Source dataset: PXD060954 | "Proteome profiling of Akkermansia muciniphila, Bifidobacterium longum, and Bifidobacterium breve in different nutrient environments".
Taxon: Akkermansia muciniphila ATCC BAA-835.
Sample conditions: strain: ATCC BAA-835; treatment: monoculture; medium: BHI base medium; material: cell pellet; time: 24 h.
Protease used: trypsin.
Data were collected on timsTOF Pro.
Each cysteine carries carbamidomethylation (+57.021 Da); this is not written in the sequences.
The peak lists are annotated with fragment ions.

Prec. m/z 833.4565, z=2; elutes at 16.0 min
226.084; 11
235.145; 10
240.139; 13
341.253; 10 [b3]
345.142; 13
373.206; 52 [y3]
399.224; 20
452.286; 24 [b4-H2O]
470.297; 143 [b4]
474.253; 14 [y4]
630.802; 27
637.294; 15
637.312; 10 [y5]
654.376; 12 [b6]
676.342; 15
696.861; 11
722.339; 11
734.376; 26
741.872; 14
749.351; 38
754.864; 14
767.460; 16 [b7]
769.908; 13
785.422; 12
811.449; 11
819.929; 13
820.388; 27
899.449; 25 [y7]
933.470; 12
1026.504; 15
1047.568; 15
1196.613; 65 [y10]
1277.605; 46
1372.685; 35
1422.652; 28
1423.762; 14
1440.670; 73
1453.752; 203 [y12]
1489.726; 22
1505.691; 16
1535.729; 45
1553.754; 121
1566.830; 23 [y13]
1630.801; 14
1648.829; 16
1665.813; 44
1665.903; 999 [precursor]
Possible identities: {"VIKEPSLYVYTPEK": "99%"}
Molecular formula: C79H124N16O23 | Monoisotopic mass: 1664.9025 Da | Precursor error: -2.4 ppm | Share of listed intensity explained: 66% | Bond coverage: 9 of 13 | Protein match: Prepilin-type N-terminal cleavage/methylation domain-containing protein (Amuc_1524, B2ULF8) | Species: Akkermansia muciniphila | Residues the ladder does not order: P5-S6, Y8-V9, P12-K14